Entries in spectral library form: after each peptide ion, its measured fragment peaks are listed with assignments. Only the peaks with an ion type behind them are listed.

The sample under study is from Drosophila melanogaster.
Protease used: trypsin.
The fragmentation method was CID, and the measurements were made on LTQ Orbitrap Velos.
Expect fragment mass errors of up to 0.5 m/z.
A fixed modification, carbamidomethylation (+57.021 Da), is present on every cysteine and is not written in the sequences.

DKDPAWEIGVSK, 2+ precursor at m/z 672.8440
226.17 8 b2-H2O
244.21 6 b2
341.28 7 b3-H2O
359.29 23 b3
360.29 3 b3 isotope
390.32 5 y4
503.42 9 y5
527.27 3 b5
614.35 3 y6-H2O
615.54 24 y11(2+)
632.39 14 y6
713.35 5 b6
818.48 14 y7
819.51 4 y7 isotope
824.48 2 b7-H2O
842.35 4 b7
889.44 6 y8
955.41 5 b8
986.49 100 y9
987.51 42 y9 isotope
1101.54 31 y10
1102.53 14 y10 isotope
1111.45 7 b10
1112.48 3 b10 isotope
Probability: 99%